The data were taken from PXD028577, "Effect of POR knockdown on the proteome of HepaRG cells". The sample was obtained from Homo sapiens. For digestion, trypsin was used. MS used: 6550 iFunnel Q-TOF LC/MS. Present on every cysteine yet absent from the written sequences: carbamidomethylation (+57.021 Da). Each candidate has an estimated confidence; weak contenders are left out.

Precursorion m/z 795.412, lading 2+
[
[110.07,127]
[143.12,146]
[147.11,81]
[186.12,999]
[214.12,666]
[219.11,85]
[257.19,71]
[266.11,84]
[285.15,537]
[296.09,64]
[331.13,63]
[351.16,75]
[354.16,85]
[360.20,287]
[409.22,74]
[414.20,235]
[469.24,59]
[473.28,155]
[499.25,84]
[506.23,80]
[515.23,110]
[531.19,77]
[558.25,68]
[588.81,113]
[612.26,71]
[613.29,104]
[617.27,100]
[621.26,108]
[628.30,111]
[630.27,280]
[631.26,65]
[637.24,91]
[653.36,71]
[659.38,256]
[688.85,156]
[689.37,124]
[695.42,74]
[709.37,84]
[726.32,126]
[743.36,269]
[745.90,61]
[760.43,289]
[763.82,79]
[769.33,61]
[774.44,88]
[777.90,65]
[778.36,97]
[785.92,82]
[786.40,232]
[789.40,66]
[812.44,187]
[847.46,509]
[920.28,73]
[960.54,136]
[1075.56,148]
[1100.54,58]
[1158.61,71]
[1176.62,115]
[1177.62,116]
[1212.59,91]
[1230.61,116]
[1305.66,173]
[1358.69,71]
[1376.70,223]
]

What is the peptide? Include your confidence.
1) NVAETDLSTSVLGQR [99%]

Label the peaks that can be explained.
186.12 = a2+ | 214.12 = b2+ | 285.15 = b3+ | 360.20 = y3+ | 414.20 = b4+ | 473.28 = y4+ | 588.81 = y11++ | 612.26 = b6-H2O+ | 630.27 = b6+ | 659.38 = y6+ | 688.85 = y13++ | 726.32 = b7-NH3+ | 743.36 = b7+ | 760.43 = y7+ | 786.40 = prec-H2O++ | 847.46 = y8+ | 960.54 = y9+ | 1075.56 = y10+ | 1158.61 = y11-H2O+ | 1176.62 = y11+ | 1177.62 = y11+ 13C | 1212.59 = b12-H2O+ | 1230.61 = b12+ | 1305.66 = y12+ | 1358.69 = y13-H2O+ | 1376.70 = y13+

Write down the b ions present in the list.
b2, b3, b4, b6, b7 and b12.

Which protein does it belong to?
2-Hydroxyacid oxidase 1 (HAO1, Q9UJM8), residues 56 to 70.

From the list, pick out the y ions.
y3, y4, y6, y7, y8, y9, y10, y11, y12 and y13.